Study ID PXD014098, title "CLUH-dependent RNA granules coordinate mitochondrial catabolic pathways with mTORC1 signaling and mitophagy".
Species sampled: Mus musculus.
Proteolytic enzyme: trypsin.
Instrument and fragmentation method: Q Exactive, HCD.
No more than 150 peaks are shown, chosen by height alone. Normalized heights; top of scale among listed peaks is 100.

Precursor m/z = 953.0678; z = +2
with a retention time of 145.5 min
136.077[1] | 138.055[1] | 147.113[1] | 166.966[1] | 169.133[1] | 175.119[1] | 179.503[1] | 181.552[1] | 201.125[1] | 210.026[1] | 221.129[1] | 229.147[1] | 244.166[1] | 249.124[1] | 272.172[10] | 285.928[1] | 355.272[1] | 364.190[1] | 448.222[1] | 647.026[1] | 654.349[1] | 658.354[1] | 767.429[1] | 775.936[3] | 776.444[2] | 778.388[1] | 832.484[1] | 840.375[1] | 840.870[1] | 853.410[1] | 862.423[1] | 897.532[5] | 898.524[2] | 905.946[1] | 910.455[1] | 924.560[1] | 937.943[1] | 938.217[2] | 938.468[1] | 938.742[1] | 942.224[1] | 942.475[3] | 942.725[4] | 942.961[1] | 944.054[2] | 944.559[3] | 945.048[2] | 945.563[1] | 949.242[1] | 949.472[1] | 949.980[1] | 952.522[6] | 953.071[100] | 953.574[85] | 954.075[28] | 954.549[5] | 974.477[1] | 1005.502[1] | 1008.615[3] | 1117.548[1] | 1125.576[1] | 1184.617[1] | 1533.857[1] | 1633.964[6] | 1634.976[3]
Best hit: LKLPAVVTADLRLNEPR (0.90)
Mods: none; Mass error: +0.2 ppm; Matched intensity: 85%; Cleavages seen: 6 of 16; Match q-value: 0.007
Peak labels:
* 953.071 = precursor++
* 953.574 = precursor++ iso1
* 954.075 = precursor++ iso2
* 272.172 = y2+
* 1633.964 = b15+
* 897.532 = y7+
* 1008.615 = b10+
* 1634.976 = b15+ iso1
* 775.936 = y14++
* 944.559 = precursor-NH3++
* 944.054 = precursor-H2O++
* 776.444 = y14++ iso1
* 1533.857 = y14-NH3+
* 832.484 = y15++
* 175.119 = y1+
* 1184.617 = y10+
* 355.272 = b3+
* 201.125 = internal-VT
* 767.429 = y6-NH3+